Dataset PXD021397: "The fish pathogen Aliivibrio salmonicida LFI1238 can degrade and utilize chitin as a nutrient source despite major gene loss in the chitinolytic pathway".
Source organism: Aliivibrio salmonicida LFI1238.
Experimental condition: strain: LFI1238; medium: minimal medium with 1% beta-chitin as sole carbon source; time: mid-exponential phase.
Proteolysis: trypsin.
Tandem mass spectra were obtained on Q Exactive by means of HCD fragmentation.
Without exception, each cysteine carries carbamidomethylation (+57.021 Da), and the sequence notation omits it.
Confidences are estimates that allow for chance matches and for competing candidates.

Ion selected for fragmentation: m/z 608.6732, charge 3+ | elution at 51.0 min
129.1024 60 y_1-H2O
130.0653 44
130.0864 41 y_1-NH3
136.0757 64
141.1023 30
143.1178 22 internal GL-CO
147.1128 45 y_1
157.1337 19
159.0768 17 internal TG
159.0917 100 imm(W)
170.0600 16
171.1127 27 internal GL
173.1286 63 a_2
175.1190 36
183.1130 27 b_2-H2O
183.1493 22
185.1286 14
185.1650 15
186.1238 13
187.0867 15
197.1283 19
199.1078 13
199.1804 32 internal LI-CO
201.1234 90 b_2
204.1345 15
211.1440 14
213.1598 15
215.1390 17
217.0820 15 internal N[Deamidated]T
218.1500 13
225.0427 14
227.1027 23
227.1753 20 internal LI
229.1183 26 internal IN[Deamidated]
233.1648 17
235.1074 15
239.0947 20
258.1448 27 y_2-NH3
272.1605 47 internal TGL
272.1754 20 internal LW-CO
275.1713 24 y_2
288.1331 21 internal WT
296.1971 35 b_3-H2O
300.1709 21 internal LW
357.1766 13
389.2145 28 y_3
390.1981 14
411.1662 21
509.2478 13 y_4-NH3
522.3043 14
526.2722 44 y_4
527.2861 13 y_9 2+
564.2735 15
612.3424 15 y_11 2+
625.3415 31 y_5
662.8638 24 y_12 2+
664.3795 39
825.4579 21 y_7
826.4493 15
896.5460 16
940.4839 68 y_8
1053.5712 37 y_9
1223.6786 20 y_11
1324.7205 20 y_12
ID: LSLWTGLIN[Deamidated]TVVHNQK, probability 98%
Chemical formula: C83H134N22O24
Error: +2.0 ppm
Explained intensity: 64%
Cleavages seen: 11 of 15
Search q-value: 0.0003
From protein: Phenylalanine--tRNA ligase beta subunit (pheT, B6EN07)
Protein positions: 546-561
Species: Aliivibrio salmonicida